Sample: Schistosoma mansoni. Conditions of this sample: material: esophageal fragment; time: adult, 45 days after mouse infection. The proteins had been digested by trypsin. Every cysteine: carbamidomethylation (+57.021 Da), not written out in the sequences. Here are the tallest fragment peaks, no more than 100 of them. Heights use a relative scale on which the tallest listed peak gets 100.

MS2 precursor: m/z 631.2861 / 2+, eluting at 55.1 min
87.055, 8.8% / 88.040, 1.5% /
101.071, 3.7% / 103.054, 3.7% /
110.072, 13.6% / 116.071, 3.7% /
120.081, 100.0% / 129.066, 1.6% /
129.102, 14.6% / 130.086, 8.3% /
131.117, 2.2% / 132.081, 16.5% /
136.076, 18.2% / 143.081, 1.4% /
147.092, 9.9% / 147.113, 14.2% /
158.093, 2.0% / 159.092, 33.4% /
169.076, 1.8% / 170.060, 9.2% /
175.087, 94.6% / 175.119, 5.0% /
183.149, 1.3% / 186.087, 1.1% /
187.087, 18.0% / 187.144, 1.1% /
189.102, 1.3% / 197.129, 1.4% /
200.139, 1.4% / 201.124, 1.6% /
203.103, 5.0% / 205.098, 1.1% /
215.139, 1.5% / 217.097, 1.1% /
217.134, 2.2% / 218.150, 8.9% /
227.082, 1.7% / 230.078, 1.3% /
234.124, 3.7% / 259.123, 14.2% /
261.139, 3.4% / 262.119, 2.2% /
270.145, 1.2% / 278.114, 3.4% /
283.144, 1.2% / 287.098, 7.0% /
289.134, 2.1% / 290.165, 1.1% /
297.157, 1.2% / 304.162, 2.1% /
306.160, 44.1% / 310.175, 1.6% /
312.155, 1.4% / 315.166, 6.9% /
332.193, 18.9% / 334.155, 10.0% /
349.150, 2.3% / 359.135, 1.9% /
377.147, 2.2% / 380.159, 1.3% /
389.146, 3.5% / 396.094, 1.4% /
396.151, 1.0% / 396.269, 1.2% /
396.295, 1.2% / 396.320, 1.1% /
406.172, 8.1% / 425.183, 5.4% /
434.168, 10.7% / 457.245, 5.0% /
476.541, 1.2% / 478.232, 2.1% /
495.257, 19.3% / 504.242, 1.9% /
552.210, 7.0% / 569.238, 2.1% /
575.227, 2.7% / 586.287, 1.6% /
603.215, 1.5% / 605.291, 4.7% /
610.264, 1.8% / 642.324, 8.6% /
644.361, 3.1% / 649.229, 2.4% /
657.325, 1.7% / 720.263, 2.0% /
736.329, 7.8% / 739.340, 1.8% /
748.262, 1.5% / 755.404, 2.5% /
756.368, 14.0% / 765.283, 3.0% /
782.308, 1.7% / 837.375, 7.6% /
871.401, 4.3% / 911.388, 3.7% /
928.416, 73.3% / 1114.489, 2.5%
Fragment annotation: 147.113 is y_1, 218.150 is y_2, 332.193 is y_3, 495.257 is y_4, 642.324 is y_5, 756.368 is y_6, 871.401 is y_7, 928.416 is y_8, 1114.489 is y_9, 334.155 is b_2, 129.102 is y_1-H2O, 130.086 is y_1-NH3, 200.139 is y_2-H2O, 201.124 is y_2-NH3, 315.166 is y_3-NH3, 478.232 is y_4-NH3, 739.340 is y_6-NH3, 911.388 is y_8-NH3, 603.215 is b_5-NH3, 306.160 is a_2, 158.093 is internal NA-CO, 186.087 is internal NA, 230.078 is internal DN, 234.124 is internal NF-CO, 262.119 is internal NF, 278.114 is internal YN, 287.098 is internal GDN, 349.150 is internal YNA, 359.135 is internal WGD, 377.147 is internal DNF, 425.183 is internal NFY, 434.168 is internal GDNF, 87.055 is immonium N, 88.040 is immonium D, 120.081 is immonium F, 136.076 is immonium Y, 159.092 is immonium W
Candidate sequences:
* FWGDNFYNAK [99%]
Modifications: none
Molecular formula: C61H76N14O16
Error: +1.0 ppm
Share of listed intensity explained: 60%
Source protein: Tr-type G domain-containing protein (A0A5K4F8X9)
Neutral mass: 1260.558 Da
Residues whose order the peaks leave open: none